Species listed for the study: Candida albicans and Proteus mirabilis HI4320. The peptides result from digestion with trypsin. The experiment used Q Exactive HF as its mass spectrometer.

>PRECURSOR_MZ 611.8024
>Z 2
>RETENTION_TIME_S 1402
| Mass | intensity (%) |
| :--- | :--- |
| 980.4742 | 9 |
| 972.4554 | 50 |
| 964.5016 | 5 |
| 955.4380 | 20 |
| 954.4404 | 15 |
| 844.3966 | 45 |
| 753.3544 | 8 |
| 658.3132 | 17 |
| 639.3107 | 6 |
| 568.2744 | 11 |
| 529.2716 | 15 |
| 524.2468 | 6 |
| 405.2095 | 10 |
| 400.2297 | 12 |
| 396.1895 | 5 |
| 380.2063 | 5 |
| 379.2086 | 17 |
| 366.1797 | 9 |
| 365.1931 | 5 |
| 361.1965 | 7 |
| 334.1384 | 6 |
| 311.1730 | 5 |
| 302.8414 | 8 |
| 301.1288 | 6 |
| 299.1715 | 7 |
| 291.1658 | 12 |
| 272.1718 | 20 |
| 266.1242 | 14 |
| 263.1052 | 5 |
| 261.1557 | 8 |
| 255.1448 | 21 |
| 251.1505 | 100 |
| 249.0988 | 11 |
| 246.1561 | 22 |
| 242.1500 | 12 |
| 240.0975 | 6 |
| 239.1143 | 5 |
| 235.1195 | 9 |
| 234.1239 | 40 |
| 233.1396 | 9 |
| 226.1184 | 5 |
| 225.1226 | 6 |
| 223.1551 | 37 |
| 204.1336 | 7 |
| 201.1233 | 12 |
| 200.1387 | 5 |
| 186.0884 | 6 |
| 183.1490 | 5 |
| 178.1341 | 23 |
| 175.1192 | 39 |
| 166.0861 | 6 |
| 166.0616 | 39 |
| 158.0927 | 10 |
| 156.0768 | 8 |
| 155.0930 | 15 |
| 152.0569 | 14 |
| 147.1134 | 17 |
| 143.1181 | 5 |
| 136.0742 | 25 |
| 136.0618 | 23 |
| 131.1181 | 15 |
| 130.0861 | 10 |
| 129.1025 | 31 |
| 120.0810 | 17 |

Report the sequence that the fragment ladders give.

Neutral mass 1221.590 Da (precursor m/z 611.8024, 2+).

y ions, from the C-terminus, starting at water plus a proton (19.018):
y1 175.1192: +156.1014 = R
y2 272.1718: +97.0526 = P
y3 400.2297: +128.0579 = Q
y4 529.2716: +129.0419 = E
y5 658.3132: +129.0416 = E
y6 844.3966: +186.0834 = W
y7 972.4554: +128.0588 = Q
Delta (MH+ - last y): 250.14 = a gap (could be H + L/I, in either order)

Take a proton (1.007) as the start and read the b series from the N-terminus:
b2 251.1505: +250.1432 = a gap (could be H + L/I, in either order)
b3 379.2086: +128.0581 = Q

Together the steps give {250.1432}QWEEQPR, with each open stretch written as its mass.

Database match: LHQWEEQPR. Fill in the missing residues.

LH accounts for the 250.1432 gap (calc. 250.143).
Calculated mass 1221.589 Da; observed 1221.590 Da.

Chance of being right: 99%
Peak identities: y_1-NH3 = 158.09, y_1 = 175.12, a_2 = 223.16, internal-QP = 226.12, b_2-H2O = 233.14, b_2 = 251.15, y_2-NH3 = 255.14, internal-HQ = 266.12, y_2 = 272.17, b_3-H2O = 361.20, b_3 = 379.21, y_3 = 400.23, y_4 = 529.27, y_5 = 658.31, y_6 = 844.40, y_7-H2O = 954.44, y_7 = 972.46